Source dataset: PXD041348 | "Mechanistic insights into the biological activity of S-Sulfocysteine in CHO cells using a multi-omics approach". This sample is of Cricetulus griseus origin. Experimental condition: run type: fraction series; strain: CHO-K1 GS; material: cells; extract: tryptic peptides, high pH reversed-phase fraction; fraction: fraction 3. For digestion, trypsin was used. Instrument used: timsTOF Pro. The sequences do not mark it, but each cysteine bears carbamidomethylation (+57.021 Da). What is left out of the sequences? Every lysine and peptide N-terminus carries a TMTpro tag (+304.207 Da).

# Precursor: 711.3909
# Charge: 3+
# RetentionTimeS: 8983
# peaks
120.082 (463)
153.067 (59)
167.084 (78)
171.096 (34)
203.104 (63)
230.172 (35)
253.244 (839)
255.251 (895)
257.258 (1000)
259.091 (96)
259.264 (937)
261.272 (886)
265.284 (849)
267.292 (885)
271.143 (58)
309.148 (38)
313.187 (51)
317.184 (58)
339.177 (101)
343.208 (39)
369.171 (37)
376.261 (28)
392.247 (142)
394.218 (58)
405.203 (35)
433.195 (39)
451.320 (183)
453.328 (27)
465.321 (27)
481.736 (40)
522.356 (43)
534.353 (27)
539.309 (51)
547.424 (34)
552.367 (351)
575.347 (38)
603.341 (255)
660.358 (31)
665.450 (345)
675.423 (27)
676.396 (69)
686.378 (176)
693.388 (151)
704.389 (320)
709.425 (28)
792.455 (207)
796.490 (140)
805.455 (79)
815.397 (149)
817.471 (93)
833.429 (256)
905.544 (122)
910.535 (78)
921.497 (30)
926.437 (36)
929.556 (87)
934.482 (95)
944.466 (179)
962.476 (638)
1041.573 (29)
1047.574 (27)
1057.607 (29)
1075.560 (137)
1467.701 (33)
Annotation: y1+ (451.320), y2+ (552.367), y3+ (665.450), y4+ (796.490), y5+ (910.535), y6+ (1057.607), b1+ (392.247), b3+ (603.341), b4+ (704.389), b5+ (833.429), b6+ (962.476), b7+ (1075.560), b10+ (1467.701), y2-H2O+ (534.353), b4-H2O+ (686.378), b6-H2O+ (944.466), a3+ (575.347), a4+ (676.396), a6+ (934.482), F immonium (120.082)
Peptide call: SPNTEEIFNMLTK
Confidence: 99%
Mods: only the fixed ones | Matched intensity: 32% | Cleavages seen: 11 of 12 | Observed mass: 2131.151 Da